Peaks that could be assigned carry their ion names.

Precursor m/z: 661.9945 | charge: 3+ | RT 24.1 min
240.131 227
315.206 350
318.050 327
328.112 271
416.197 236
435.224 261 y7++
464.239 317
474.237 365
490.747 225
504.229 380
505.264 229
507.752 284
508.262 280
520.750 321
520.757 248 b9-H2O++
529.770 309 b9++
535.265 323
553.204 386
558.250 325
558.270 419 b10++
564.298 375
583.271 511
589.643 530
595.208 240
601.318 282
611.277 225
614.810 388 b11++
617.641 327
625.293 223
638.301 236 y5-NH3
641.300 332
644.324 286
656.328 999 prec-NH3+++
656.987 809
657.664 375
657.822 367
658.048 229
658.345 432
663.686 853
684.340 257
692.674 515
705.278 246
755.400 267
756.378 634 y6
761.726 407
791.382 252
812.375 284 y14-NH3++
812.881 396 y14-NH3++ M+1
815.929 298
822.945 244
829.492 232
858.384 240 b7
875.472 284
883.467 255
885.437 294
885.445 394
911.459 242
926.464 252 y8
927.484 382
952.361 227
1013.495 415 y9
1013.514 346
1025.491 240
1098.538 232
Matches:
- TNKQEQEISGLTNEQHK, probability 90%
Modifications: none; Precursor error: -2.1 ppm; Intensity explained: 23%; Bonds covered: 5 of 16; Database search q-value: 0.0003; Protein's organism: Candidatus Lokiarchaeum; Measured neutral mass: 1982.962 Da

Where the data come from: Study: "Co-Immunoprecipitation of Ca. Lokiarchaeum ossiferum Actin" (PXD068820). Material from Candidatus Lokiarchaeum ossiferum was analysed. Digest: trypsin. Instrument | timsTOF HT.